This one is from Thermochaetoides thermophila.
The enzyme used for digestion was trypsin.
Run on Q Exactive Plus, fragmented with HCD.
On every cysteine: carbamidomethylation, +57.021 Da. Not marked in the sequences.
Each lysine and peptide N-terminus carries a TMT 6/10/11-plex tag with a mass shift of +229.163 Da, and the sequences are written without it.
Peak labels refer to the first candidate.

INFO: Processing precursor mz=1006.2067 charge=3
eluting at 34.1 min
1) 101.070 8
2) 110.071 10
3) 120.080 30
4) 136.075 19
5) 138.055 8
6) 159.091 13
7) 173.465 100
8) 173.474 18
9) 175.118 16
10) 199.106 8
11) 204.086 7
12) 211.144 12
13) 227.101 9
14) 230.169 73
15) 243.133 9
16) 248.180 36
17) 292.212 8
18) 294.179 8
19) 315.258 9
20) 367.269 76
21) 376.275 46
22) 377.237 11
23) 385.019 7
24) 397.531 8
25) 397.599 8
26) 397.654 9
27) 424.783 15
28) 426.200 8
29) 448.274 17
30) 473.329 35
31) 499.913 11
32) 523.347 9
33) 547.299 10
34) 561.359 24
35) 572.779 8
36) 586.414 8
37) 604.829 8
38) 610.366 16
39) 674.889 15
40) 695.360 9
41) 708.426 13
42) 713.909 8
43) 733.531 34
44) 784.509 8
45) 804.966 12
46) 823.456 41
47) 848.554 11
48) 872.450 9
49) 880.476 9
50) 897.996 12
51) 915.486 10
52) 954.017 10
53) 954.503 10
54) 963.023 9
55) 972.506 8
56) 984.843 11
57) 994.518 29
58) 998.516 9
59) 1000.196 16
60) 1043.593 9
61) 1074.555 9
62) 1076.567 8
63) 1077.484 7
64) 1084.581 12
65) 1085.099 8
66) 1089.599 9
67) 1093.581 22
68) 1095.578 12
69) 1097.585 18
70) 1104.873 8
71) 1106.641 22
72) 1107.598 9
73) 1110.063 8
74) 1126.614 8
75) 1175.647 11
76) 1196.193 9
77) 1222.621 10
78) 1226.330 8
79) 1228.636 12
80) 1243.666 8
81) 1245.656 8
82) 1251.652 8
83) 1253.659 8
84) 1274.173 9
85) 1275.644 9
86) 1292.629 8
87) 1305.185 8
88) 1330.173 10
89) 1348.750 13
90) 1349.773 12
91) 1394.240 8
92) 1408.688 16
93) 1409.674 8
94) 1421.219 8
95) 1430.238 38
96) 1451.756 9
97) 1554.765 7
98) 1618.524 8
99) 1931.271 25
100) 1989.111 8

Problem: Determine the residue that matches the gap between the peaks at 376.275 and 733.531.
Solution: The step is 357.256; lysine (K) with a TMT 6/10/11-plex tag has residue mass 357.258 and matches it.

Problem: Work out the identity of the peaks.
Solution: y1 +K 376.275; y2 +K 733.531; y2++ 367.269; y3 +N[Deamidated] 848.554; y3++ 424.783; y5 +EE 1106.641; y6++ +L 610.366; y7++ +E 674.889; y9++ +FL 804.966; y11++ +GE 897.996; y15++ 1097.585; y17++ +FD 1228.636; b1 +F 377.237; b2 +A 448.274; b3 +L 561.359; b4 +F 708.426; b5 +D 823.456; b6 +G 880.476; b7 +N 994.518; b8 +V 1093.581; b9 +E 1222.621; b11 +GE 1408.688; b8-NH3 1076.567; precursor-H2O+++ 1000.196; imm. F 120.080; tag ion 230.169

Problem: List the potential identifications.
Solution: FALFDGNVEGEFLELEEN[Deamidated]KK (0.99)

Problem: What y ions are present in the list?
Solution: y1, y2, y3, y5, y6, y7, y9, y11, y15 and y17.

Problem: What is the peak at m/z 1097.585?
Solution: m/z 1097.585 represents y15++, namely the last 15 residues (GNVEGEFLELEENKK), charge 2+.

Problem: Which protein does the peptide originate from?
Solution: Putative chaperone binding protein (CTHT_0043630, G0S8W2, Chaetomium thermophilum), residues 242 to 261.

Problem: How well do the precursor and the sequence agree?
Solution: Compared with the calculated m/z (1006.2089), the error amounts to -2.2 ppm.